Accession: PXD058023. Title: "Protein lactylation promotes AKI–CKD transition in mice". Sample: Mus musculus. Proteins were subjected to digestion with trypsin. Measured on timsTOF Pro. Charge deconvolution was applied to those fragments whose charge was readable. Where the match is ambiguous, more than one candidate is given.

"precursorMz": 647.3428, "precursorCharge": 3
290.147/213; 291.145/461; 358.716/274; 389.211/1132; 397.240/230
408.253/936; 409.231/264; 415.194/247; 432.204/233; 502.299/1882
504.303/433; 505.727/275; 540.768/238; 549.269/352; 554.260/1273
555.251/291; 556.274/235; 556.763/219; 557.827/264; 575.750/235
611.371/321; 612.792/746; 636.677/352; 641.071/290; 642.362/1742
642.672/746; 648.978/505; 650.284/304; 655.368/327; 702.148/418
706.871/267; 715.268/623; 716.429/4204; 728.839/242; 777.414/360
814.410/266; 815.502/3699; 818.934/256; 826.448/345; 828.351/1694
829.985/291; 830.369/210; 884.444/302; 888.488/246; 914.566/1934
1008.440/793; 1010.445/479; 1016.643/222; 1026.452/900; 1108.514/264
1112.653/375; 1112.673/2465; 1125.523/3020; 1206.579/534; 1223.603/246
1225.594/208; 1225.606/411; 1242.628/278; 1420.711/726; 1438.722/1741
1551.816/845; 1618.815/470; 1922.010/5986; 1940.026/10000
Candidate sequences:
1. FEDHEGLPTVVK(hib)LVDR - 90%
Share of listed intensity explained: 49%
Bond coverage: 8 of 15
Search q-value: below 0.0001
Taxon: Mus musculus
Neutral mass: 1939.007 Da
Marked peaks:
290.147 y2
358.716 y5²⁺
389.211 y3
408.253 y6²⁺
502.299 y4
554.260 b10-H2O²⁺
612.792 b11²⁺
715.268 b6
716.429 y5
815.502 y6
828.351 b7
914.566 y7
1008.440 b9-H2O
1026.452 b9
1112.673 y9
1125.523 b10
1206.579 b11-H2O
1420.711 b12-H2O
1438.722 b12
1551.816 b13